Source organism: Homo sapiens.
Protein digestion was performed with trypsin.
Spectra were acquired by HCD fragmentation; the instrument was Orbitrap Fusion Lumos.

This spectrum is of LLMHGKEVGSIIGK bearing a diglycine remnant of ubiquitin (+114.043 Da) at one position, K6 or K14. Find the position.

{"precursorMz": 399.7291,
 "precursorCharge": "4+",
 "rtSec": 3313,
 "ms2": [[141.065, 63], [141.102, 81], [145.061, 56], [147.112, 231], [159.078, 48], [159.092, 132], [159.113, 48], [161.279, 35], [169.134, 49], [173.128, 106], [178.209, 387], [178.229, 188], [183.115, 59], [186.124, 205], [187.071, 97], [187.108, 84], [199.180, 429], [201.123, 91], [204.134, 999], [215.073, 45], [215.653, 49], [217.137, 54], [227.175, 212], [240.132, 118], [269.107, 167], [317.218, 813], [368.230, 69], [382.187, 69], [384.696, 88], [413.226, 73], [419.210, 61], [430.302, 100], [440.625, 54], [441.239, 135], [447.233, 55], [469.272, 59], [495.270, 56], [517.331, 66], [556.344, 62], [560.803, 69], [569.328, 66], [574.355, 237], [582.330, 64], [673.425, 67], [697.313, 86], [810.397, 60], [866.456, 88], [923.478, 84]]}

y2 at 204.134, y3 at 317.218 and y6 at 574.355 can be matched with the modification on K6, but not with it on K14. K6 carries the modification: LLMHGK(+114.04)EVGSIIGK.

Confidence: almost certain
Ion assignments: {"145.061": "int(GS)", "147.112": "y1", "159.113": "y3(2+)", "173.128": "int(SI-28)", "186.124": "y2-18", "187.108": "y2-17", "199.180": "a2", "201.123": "int(SI)", "204.134": "y2", "215.653": "y4(2+)", "227.175": "b2", "269.107": "int(MH)", "317.218": "y3", "430.302": "y4", "495.270": "b4", "517.331": "y5", "556.344": "y6-18", "574.355": "y6", "673.425": "y7", "923.478": "b7"}